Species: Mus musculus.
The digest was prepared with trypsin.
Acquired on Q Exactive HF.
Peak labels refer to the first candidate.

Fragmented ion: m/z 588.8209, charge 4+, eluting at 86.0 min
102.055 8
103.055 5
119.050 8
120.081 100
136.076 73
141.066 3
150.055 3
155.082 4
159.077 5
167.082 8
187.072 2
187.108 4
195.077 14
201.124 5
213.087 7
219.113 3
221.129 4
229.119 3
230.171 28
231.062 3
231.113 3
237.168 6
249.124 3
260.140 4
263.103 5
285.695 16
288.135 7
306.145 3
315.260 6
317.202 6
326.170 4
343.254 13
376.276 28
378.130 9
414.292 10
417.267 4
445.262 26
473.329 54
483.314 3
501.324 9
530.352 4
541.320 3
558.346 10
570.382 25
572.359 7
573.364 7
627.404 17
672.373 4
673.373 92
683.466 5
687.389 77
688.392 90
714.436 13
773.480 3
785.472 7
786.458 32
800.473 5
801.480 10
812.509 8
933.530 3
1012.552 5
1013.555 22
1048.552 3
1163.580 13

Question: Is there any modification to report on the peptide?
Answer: Yes: a TMT 6/10/11-plex tag on the N-terminus and a TMT 6/10/11-plex tag on K18.

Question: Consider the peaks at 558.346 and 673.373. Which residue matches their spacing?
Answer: Here the gap is 115.027, a match for aspartate (D) with its residue mass of 115.027.

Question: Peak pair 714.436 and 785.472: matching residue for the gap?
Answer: Subtraction gives 71.036, which matches the residue mass of alanine (A) (71.037).

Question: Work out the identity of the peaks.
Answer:
y1 +K[+229.1629]: 376.276
y2 +P: 473.329
y2++: 237.168
y3 +P: 570.382
y3++: 285.695
y4 +G: 627.404
y5 +S: 714.436
y6 +A: 785.472
b1 +[+229.1629]-S: 317.202
b2 +Q: 445.262
b3 +L: 558.346
b4 +D: 673.373
b5 +L: 786.458
b6 +F: 933.530
b7 +D: 1048.552
b8 +D: 1163.580
b3-NH3: 541.320
a2: 417.267
a3: 530.352
int(GT-H2O): 141.066
int(GP): 155.082
int(GT): 159.077
int(LD-CO): 201.124
int(FA): 219.113
int(TF-CO): 221.129
int(LD): 229.119
int(DD): 231.062
int(TF-H2O): 231.113
int(TF): 249.124
int(FD): 263.103
int(GTF-H2O): 288.135
int(GTF): 306.145
int(FDD): 378.130
immonium F: 120.081
whole tag: 230.171

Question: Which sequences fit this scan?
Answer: [+229.1629]-SQLDLFDDVGTFASGPPK[+229.1629] (99%)

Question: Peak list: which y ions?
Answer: y1, y2, y3, y4, y5 and y6.